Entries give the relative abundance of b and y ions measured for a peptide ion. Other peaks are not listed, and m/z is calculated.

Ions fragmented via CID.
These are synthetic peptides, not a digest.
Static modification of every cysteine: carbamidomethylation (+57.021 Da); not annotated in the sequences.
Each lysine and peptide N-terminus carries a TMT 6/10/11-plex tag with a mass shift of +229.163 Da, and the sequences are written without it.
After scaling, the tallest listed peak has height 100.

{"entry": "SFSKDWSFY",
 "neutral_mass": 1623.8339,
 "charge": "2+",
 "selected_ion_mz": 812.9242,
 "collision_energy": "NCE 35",
 "peakList": {"317.202": [2.0, "b1"], "329.150": [1.0, "y2"], "454.784": [3.0, "b4^2"], "464.271": [3.0, "b2"], "512.297": [100.0, "b5^2"], "551.303": [2.0, "b3"], "605.337": [15.0, "b6^2"], "648.853": [24.0, "b7^2"], "722.387": [21.0, "b8^2"], "908.561": [1.0, "b4"], "1023.588": [8.0, "b5"], "1074.546": [2.0, "y6"], "1161.578": [4.0, "y7"], "1209.667": [1.0, "b6"], "1296.699": [1.0, "b7"], "1308.646": [4.0, "y8"]}}

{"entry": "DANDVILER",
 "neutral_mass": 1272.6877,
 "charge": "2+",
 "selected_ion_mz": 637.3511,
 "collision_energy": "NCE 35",
 "peakList": {"304.162": [1.0, "y2"], "345.197": [65.0, "b1"], "416.234": [5.0, "b2"], "417.246": [3.0, "y3"], "530.330": [7.0, "y4"], "645.304": [36.0, "b4"], "744.373": [19.0, "b5"], "857.457": [22.0, "b6"], "858.468": [9.0, "y7"], "929.505": [100.0, "y8"], "970.541": [11.0, "b7"], "1099.583": [23.0, "b8"]}}

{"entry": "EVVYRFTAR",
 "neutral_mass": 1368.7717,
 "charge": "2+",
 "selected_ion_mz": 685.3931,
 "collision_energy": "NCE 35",
 "peakList": {"246.156": [4.0, "y2"], "247.640": [1.0, "y4^2"], "347.204": [4.0, "y3"], "359.213": [42.0, "b1"], "407.222": [2.0, "y6^2"], "438.761": [17.0, "b5^2"], "456.756": [2.0, "y7^2"], "458.281": [24.0, "b2"], "494.272": [23.0, "y4"], "506.290": [100.0, "y8^2"], "512.295": [4.0, "b6^2"], "557.350": [26.0, "b3"], "562.819": [9.0, "b7^2"], "598.337": [47.0, "b8^2"], "650.373": [7.0, "y5"], "720.413": [15.0, "b4"], "813.437": [10.0, "y6"], "876.514": [15.0, "b5"], "912.505": [12.0, "y7"], "1011.573": [31.0, "y8"], "1023.582": [5.0, "b6"], "1124.630": [5.0, "b7"], "1195.667": [55.0, "b8"]}}

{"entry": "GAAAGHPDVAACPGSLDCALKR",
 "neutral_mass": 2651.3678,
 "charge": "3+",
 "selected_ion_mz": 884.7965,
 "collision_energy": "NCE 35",
 "peakList": {"287.192": [5.7, "b1"], "347.695": [8.6, "b6^2"], "358.229": [11.4, "b2"], "358.753": [5.7, "y4^2"], "429.266": [14.3, "b3"], "438.768": [54.3, "y5^2"], "453.735": [25.7, "b8^2"], "500.303": [17.1, "b4"], "503.269": [25.7, "b9^2"], "532.377": [5.7, "y2"], "538.788": [57.1, "b10^2"], "557.324": [28.6, "b5"], "574.307": [31.4, "b11^2"], "624.850": [8.6, "y9^2"], "645.461": [5.7, "y3"], "654.322": [22.9, "b12^2"], "673.377": [45.7, "y10^2"], "694.383": [85.7, "b6"], "702.848": [5.7, "b13^2"], "716.498": [5.7, "y4"], "753.392": [31.4, "y11^2"], "774.875": [8.6, "b15^2"], "788.910": [20.0, "y12^2"], "791.436": [5.7, "b7"], "824.429": [20.0, "y13^2"], "831.417": [40.0, "b16^2"], "873.963": [34.3, "y14^2"], "876.529": [42.8, "y5"], "906.463": [25.7, "b8"], "931.477": [5.7, "y15^2"], "968.946": [5.7, "b18^2"], "980.003": [100.0, "y16^2"], "991.556": [8.6, "y6"], "1005.531": [2.9, "b9"], "1048.533": [8.6, "y17^2"], "1061.006": [2.9, "b20^2"], "1076.569": [20.0, "b10"], "1077.043": [14.3, "y18^2"], "1104.640": [5.7, "y7"], "1112.562": [14.3, "y19^2"], "1147.606": [20.0, "b11"], "1148.080": [8.6, "y20^2"], "1183.599": [11.4, "y21^2"], "1191.672": [5.7, "y8"], "1239.635": [45.7, "b21^2"], "1248.693": [62.8, "y9"], "1307.636": [2.9, "b12"], "1345.746": [40.0, "y10"], "1505.777": [8.6, "y11"], "1576.814": [8.6, "y12"], "1776.854": [11.4, "b17"]}}

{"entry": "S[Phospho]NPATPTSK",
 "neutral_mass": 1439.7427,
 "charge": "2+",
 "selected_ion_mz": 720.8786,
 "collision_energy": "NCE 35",
 "peakList": {"376.276": [10.0, "y1"], "397.169": [17.0, "b1"], "463.308": [11.0, "y2"], "465.777": [1.0, "y7^2"], "511.211": [13.0, "b2"], "564.355": [5.0, "y3"], "608.264": [3.0, "b3"], "661.408": [100.0, "y4"], "679.301": [11.0, "b4"], "762.456": [62.0, "y5"], "780.349": [6.0, "b5"], "833.493": [5.0, "y6"], "930.546": [80.0, "y7"], "978.450": [1.0, "b7"], "1044.589": [34.0, "y8"]}}

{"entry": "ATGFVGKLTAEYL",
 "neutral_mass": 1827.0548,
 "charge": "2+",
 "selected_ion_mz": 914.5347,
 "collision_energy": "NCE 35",
 "peakList": {"301.207": [3.0, "b1"], "402.255": [2.0, "b2"], "459.276": [3.0, "b3"], "560.350": [13.0, "b7^2"], "606.345": [10.0, "b4"], "616.892": [8.0, "b8^2"], "667.416": [23.0, "b9^2"], "702.934": [20.0, "b10^2"], "705.413": [8.0, "b5"], "762.435": [3.0, "b6"], "767.456": [100.0, "b11^2"], "848.987": [52.0, "b12^2"], "1066.635": [2.0, "y7"], "1119.693": [3.0, "b7"], "1123.656": [10.0, "y8"], "1222.724": [4.0, "y9"], "1232.777": [2.0, "b8"], "1369.793": [2.0, "y10"], "1426.814": [2.0, "y11"], "1527.862": [3.0, "y12"]}}

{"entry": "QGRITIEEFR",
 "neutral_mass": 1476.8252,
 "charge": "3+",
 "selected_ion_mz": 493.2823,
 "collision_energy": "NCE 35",
 "peakList": {"175.119": [2.0, "y1"], "286.179": [5.0, "b3^2"], "322.187": [44.0, "y2"], "358.229": [2.0, "b1"], "393.245": [1.0, "b5^2"], "415.250": [1.0, "b2"], "449.787": [2.0, "b6^2"], "451.230": [4.0, "y3"], "514.309": [18.0, "b7^2"], "560.809": [2.0, "y9^2"], "578.830": [100.0, "b8^2"], "652.364": [6.0, "b9^2"], "693.357": [3.0, "y5"], "794.404": [2.0, "y6"], "907.488": [1.0, "y7"]}}